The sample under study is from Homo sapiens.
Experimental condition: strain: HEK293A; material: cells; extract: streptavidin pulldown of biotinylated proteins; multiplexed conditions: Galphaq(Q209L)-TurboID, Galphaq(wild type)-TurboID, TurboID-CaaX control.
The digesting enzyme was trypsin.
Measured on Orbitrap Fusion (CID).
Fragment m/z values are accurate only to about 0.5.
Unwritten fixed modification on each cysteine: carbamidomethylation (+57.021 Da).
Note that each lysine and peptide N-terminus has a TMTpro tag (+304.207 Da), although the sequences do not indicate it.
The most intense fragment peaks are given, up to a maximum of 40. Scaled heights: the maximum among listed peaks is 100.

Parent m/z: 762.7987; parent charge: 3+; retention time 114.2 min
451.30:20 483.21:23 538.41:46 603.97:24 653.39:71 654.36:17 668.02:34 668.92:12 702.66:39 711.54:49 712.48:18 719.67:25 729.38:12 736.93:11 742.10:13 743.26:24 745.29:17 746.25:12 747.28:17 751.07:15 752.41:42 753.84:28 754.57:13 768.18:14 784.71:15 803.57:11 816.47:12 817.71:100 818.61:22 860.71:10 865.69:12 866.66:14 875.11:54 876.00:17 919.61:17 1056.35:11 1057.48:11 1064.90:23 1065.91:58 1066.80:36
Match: LKDLQQSLVN[+0.9840]SK - 99%
Mods: deamidation on N10 | Bond coverage: 7 of 11 | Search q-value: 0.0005 | From protein: A-kinase anchor protein 9 (AKAP9, Q99996) | Location: 702-713 | Observed mass: 2285.374 Da
Peaks accounted for: 451.30 (y1); 538.41 (y2); 653.39 (y3); 752.41 (y4); 865.69 (y5); 603.97 (b5++); 668.02 (b6++); 711.54 (b7++); 768.18 (b8++); 817.71 (b9++); 875.11 (b10++); 702.66 (b7-H2O++); 654.36 (y3 13C)